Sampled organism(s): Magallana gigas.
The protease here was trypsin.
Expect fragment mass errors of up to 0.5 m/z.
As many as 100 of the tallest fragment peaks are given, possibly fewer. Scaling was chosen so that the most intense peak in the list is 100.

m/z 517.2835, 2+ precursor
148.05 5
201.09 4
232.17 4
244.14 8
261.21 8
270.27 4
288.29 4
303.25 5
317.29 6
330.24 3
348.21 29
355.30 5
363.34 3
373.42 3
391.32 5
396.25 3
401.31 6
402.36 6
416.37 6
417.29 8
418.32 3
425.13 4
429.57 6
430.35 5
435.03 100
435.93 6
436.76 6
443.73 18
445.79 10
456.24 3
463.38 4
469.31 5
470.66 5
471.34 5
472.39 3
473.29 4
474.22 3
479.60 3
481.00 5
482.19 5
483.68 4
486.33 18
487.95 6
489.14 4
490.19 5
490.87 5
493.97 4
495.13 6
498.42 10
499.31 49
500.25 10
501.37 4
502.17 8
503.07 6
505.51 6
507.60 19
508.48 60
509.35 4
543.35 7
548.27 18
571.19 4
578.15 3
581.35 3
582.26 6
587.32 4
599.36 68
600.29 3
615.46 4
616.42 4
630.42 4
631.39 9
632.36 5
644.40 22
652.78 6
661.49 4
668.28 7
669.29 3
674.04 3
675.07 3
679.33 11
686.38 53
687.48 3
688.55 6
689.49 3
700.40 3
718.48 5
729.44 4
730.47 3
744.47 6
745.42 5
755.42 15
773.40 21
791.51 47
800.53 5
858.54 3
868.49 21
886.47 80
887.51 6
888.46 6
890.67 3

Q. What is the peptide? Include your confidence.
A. QLLMLSSLE
Confidence: secure

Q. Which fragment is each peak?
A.
| m/z | ion |
|---|---|
| 148.05 | y1 |
| 244.14 | y2-17 |
| 261.21 | y2 |
| 348.21 | y3 |
| 355.30 | b3 |
| 417.29 | y4-18 |
| 435.03 | y4 |
| 435.93 | y4 isotope |
| 486.33 | b4 |
| 508.48 | parent-18^2+ |
| 548.27 | y5 |
| 581.35 | b5-18 |
| 599.36 | b5 |
| 600.29 | b5 isotope |
| 679.33 | y6 |
| 686.38 | b6 |
| 687.48 | b6 isotope |
| 755.42 | b7-18 |
| 773.40 | b7 |
| 868.49 | b8-18 |
| 886.47 | b8 |

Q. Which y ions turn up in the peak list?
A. y1, y2, y3, y4, y5 and y6.

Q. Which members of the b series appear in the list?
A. b3, b4, b5, b6, b7 and b8.

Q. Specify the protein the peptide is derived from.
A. AP complex subunit sigma (CGI_10023905, K1RG10), residues 114 to 122 (shared; other genes: 1).